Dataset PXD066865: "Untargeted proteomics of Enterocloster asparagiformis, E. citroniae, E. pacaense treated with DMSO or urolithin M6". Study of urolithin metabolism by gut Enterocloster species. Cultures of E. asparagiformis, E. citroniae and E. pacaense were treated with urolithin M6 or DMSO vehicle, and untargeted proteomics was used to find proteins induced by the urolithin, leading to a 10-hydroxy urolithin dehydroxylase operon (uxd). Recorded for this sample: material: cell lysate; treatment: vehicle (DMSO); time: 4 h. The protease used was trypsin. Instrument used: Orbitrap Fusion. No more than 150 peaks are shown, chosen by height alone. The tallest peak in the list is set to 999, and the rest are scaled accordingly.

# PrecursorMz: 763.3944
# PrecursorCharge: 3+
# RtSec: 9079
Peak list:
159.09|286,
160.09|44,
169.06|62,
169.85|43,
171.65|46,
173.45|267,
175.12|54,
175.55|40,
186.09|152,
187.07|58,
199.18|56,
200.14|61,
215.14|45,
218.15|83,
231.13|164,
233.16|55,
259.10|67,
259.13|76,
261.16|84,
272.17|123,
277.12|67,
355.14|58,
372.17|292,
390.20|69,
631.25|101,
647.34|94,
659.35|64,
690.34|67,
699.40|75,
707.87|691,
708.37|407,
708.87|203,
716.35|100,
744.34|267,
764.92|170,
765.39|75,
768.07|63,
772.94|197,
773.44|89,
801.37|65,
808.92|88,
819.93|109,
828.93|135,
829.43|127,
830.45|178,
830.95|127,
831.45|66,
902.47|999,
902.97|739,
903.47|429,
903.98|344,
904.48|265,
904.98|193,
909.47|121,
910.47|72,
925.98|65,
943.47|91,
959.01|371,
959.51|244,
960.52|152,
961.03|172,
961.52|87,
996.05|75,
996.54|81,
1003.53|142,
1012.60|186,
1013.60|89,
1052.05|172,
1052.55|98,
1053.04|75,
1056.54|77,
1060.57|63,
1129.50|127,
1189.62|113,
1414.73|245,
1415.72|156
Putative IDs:
* ANWLFELPQWDKILTEER	firm, 99%
Modified residues: none; Chemical formula: C107H158N26O30; Monoisotopic mass: 2287.1637 Da; Matched intensity: 56%; Bonds covered: 8 of 17; Protein's organism: [Clostridium] asparagiforme; Observed mass: 2287.161 Da; Order not fixed by the main ion series: A1-N2, E6-L7, P8-Q9, W10-I13, L14-E17
Assignments: 175.12 (y(1)), 647.34 (y(5)), 1189.62 (y(9)), 1414.73 (y(11)), 707.87 (y(11)++), 828.93 (y(13)++), 902.47 (y(14)++), 959.01 (y(15)++), 1052.05 (y(16)++), 186.09 (b(2)), 372.17 (b(3)), 819.93 (y(13)-H2O++), 169.06 (b(2)-NH3), 355.14 (b(3)-NH3), 744.34 (b(6)-NH3), 215.14 (internal-LT), 233.16 (internal-LF-CO), 261.16 (internal-LF), 277.12 (internal-FE), 390.20 (internal-LFE), 159.09 (immonium W), 160.09 (immonium W isotope), 708.37 (y(11)++ isotope), 708.87 (y(11)++ 2nd isotope), 829.43 (y(13)++ isotope), 902.97 (y(14)++ isotope), 903.47 (y(14)++ 2nd isotope), 959.51 (y(15)++ isotope), 1052.55 (y(16)++ isotope)